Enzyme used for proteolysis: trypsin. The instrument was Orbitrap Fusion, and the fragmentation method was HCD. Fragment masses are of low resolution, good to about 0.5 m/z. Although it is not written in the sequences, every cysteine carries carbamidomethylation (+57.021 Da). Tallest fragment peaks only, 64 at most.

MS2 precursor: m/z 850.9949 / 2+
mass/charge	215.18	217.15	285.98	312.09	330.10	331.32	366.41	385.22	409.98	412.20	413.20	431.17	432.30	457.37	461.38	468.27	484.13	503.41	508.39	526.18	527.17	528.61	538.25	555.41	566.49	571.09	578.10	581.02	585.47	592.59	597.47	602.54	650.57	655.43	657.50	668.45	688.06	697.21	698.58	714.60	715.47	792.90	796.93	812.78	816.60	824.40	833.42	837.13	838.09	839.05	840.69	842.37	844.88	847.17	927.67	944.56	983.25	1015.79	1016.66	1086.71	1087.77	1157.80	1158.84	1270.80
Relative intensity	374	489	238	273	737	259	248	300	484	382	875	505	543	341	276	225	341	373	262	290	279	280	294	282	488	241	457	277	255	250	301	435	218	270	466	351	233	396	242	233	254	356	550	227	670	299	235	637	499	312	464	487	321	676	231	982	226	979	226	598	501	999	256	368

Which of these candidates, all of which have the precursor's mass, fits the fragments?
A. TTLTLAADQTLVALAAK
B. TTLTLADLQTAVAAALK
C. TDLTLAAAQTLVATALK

Choice C, TDLTLAAAQTLVATALK.

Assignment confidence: secure
Fragment annotation: [(1157.80, "y12"), (944.56, "y9"), (1015.79, "y10"), (413.20, "b4-H2O"), (330.10, "b3"), (816.60, "y8"), (1086.71, "y11"), (432.30, "y4"), (431.17, "b4"), (1087.77, "y11 M+1"), (217.15, "b2"), (842.37, "parent-H2O^2+"), (602.54, "y6"), (503.41, "y5"), (1270.80, "y13"), (668.45, "b7-H2O"), (597.47, "b6-H2O"), (526.18, "b5-H2O"), (312.09, "b3-H2O"), (508.39, "y10^2+"), (1158.84, "y12 M+1"), (585.47, "y6-NH3"), (715.47, "y7"), (698.58, "y7-NH3"), (927.67, "y9-NH3"), (1016.66, "y10 M+1")]